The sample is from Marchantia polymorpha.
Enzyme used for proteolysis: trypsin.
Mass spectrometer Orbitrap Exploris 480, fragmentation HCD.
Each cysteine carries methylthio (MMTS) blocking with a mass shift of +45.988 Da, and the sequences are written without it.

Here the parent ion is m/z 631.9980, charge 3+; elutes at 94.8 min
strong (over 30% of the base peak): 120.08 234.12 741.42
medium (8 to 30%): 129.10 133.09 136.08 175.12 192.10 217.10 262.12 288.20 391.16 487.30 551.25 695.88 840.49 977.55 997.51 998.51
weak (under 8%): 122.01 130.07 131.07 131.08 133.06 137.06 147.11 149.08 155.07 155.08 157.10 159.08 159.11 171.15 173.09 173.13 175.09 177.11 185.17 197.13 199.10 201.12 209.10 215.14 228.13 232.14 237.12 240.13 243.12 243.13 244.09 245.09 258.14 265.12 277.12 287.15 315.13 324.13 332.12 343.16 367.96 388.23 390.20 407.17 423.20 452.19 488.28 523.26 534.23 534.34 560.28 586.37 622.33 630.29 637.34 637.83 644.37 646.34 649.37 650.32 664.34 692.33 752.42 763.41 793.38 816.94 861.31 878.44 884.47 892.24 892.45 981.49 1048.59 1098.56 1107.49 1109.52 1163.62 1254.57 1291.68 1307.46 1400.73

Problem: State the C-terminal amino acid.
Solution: Arginine (R).

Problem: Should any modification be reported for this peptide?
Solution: No reportable modification.

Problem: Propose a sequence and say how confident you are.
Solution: NFEIVQDAHVPGVAELR
ID confidence: 99%

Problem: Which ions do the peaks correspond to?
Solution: y7 (741.42), a2 (234.12), imm(F) (120.08), b2 (262.12), y8 (840.49), y1 (175.12), GV-CO internal (129.10), y13(2+) (695.88), y2 (288.20), b3 (391.16), y9 (977.55), y11 (1163.62), EI-CO internal (215.14), y14(2+) (752.42), y12(2+) (646.34), y10 (1048.59), b2-NH3 (245.09), FE internal (277.12), y12-NH3(2+) (637.83), y15(2+) (816.94), y12 (1291.68), DAH internal (324.13), y6 (644.37), VQD internal (343.16), VQ internal (228.13), VP internal (197.13), AH internal (209.10), EI internal (243.13), y12-H2O(2+) (637.34), FEI internal (390.20), GV internal (157.10), QDA internal (315.13), PG internal (155.08), QD internal (244.09), y4 (488.28), QDAH internal (452.19), DAHV internal (423.20)

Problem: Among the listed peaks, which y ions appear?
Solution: y1, y2, y4, y6, y7, y8, y9, y10, y11, y12, y13, y14 and y15.

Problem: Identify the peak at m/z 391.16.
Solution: The m/z 391.16 peak is b3, meaning the first 3 residues (NFE), charge 1+.